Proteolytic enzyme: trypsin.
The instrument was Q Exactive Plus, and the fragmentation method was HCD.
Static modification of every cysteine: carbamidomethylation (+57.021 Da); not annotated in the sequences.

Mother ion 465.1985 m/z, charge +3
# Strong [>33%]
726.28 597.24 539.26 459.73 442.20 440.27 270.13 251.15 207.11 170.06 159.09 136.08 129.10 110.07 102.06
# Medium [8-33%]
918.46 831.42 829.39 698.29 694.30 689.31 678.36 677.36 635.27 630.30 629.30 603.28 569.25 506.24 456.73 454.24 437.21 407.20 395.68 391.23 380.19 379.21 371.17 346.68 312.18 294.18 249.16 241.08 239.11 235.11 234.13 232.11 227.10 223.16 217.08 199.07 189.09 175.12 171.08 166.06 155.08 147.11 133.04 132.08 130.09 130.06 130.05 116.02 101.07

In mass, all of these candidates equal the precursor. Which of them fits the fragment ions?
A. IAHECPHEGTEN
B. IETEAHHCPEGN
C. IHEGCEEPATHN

Chosen: C (IHEGCEEPATHN). Number of matched b and y ions: 0 for A, 0 for B and 9 for C.

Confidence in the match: confident, 98%
Peak identities:
371.17 y3
442.20 y4
539.26 y5
270.13 y5^2
251.15 b2
380.19 b3
437.21 b4
597.24 b5
726.28 b6
223.16 a2
569.25 a5
698.29 a6
407.20 int(PATH)
102.06 imm. E
110.07 imm. H
133.04 imm. C(cam)